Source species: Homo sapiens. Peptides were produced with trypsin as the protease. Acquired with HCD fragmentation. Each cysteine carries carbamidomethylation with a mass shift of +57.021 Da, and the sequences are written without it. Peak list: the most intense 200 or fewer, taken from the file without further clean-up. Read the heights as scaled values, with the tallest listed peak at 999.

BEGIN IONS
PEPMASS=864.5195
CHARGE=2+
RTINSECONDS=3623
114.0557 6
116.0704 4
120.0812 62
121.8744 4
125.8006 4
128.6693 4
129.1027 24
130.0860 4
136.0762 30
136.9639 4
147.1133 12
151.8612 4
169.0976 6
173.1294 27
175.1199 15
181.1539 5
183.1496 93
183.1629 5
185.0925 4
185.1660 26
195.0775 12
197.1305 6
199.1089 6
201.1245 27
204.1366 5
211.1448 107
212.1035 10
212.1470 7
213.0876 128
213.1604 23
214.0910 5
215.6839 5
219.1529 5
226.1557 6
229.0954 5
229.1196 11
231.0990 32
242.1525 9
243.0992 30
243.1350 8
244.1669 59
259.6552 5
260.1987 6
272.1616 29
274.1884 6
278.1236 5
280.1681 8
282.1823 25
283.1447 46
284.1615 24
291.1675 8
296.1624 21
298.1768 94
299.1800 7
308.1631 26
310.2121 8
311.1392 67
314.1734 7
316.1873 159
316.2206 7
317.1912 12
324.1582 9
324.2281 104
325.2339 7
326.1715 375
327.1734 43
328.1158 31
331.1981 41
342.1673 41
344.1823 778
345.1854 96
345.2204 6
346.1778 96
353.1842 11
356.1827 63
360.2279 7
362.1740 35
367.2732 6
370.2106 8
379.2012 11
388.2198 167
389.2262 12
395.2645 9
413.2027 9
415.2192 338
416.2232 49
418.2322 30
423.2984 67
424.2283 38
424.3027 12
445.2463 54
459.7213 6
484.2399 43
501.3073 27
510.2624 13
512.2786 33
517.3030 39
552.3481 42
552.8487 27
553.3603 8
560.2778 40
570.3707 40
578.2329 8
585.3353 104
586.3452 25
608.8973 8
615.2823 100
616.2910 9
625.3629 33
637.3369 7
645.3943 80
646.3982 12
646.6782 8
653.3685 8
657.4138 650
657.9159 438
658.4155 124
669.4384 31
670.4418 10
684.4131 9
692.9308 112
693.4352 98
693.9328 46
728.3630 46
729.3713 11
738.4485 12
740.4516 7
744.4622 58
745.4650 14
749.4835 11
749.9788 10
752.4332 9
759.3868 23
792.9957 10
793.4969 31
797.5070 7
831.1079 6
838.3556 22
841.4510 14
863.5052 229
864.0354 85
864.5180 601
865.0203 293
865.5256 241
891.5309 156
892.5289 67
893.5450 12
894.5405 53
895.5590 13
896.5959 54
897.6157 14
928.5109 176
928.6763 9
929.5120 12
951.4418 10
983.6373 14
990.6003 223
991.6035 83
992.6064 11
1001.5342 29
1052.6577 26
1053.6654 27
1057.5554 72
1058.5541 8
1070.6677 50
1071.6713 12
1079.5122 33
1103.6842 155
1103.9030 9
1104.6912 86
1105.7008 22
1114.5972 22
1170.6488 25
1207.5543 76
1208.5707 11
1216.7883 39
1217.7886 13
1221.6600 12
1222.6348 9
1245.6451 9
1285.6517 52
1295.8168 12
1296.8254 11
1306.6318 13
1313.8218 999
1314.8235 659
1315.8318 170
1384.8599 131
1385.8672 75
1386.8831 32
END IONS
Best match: (ac)-TSLAPIIVFVKVSSPK, 99%
PTMs: acetylation on the N-terminus
Theoretical neutral mass: 1727.0233 Da
Explained intensity: 75%
Bond coverage: 15 of 15
Protein's organism: Homo sapiens
Precursor neutral mass: 1727.024 Da
Order not shown by the fragments: none
Ion assignments: a1 = 116.07 | immonium F = 120.08 | y1-H2O = 129.10 | y1-NH3 = 130.09 | y1 = 147.11 | int AP = 169.10 | int SL-CO = 173.13 | int PI-CO = 183.15 | int SP = 185.09 | int IV-CO = 185.17 | int SL = 201.12 | int PI = 211.14 | int PI iso1 = 212.15 | b2-H2O = 213.09 | int IV = 213.16 | b2-H2O iso1 = 214.09 | y2-H2O = 226.16 | b2 = 231.10 | y2 = 244.17 | int SLA = 272.16 | int LAP = 282.18 | y3-NH3 = 314.17 | a3 = 316.19 | a3 iso1 = 317.19 | int PII = 324.23 | int PII iso1 = 325.23 | b3-H2O = 326.17 | b3-H2O iso1 = 327.17 | y3 = 331.20 | b3 = 344.18 | b3 iso1 = 345.19 | int IVF = 360.23 | int LAPI = 395.26 | b4 = 415.22 | b4 iso1 = 416.22 | y4 = 418.23 | int PIIV = 423.30 | int PIIV iso1 = 424.30 | b5 = 512.28 | y5 = 517.30 | y10^2 = 552.35 | y10^2 iso1 = 552.85 | int PIIVF = 570.37 | y11^2 = 608.90 | b6 = 625.36 | y6 = 645.39 | y6 iso1 = 646.40 | y12^2 = 657.41 | y12^2 iso1 = 657.92 | y12^2 iso2 = 658.42 | int PIIVFV = 669.44 | int PIIVFV iso1 = 670.44 | y13-NH3^2 = 684.41 | y13^2 = 692.93 | y13^2 iso1 = 693.44 | y13^2 iso2 = 693.93 | b7 = 738.45 | y7 = 744.46 | y7 iso1 = 745.47 | y14^2 = 749.48 | y14^2 iso1 = 749.98 | y15^2 = 793.00 | p^2 = 864.52 | p^2 iso1 = 865.02 | p^2 iso2 = 865.53 | y8 = 891.53 | y8 iso1 = 892.53 | y9 = 990.60 | y9 iso1 = 991.60 | y9 iso2 = 992.61 | y10 = 1103.68 | y10 iso1 = 1104.69 | y10 iso2 = 1105.70 | y11 = 1216.79 | y11 iso1 = 1217.79 | y12-H2O = 1295.82 | y12-H2O iso1 = 1296.83 | y12 = 1313.82 | y12 iso1 = 1314.82 | y12 iso2 = 1315.83 | y13 = 1384.86 | y13 iso1 = 1385.87